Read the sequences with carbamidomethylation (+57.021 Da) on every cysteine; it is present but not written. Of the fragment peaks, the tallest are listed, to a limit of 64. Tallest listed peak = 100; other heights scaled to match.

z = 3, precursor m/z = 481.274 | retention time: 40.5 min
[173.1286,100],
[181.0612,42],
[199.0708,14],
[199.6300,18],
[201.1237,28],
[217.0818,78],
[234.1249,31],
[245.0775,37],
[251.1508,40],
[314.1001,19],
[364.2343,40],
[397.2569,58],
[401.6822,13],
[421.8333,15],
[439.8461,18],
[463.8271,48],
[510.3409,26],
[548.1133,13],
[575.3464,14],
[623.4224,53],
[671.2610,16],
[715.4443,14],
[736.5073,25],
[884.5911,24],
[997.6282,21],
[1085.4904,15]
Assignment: DESLNFLLIHLK (very strong)
PTMs: none | Molecular formula: C67H108N16O19 | Theoretical neutral mass: 1440.7977 Da | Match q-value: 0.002 | Precursor neutral mass: 1440.800 Da
Explained peaks:
| m/z | ion |
|---|---|
| 217.0818 | a(2) |
| 397.2569 | y(3) |
| 623.4224 | y(5) |
| 364.2343 | int. LIH |
| 245.0775 | b(2) |
| 510.3409 | y(4) |
| 736.5073 | y(6) |
| 997.6282 | y(8) |
| 314.1001 | b(3)-H2O |

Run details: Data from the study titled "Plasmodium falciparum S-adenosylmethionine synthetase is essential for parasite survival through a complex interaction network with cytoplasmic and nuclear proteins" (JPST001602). Recorded for this sample: organism: Plasmodium falciparum; strain: NF54; extract: streptavidin pull-down of biotinylated proteins; method: nanoLC-MS/MS Orbitrap Exploris 480 DDA positive mode. Digestion: trypsin. Fragmentation mode: HCD.